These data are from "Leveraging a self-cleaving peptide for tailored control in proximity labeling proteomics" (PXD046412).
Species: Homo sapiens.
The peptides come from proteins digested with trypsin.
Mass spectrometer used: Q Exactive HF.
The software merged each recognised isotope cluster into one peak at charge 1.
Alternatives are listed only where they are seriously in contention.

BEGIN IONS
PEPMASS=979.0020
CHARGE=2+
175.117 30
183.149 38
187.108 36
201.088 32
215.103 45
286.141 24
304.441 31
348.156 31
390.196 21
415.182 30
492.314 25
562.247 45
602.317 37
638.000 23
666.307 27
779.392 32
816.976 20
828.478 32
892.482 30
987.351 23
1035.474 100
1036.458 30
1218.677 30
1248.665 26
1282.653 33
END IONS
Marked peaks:
666.307,y6
779.392,y7
892.482,y8
1282.653,y11
215.103,b2
286.141,b3
415.182,b4
562.247,b5
828.478,y8-CH4SO
1218.677,y11-CH4SO
187.108,a2
348.156,int. AEF
Assignment: DVAEFLYQVLIDSM[+15.9949]GLK
How sure: secure, 99%
PTMs: oxidation on M14 | Elemental formula: C89H141N19O28S | Theoretical neutral mass: 1955.9914 Da | Explained intensity: 47% | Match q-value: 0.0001 | Source protein: Signal recognition particle receptor subunit beta (SRPRB, Q9Y5M8)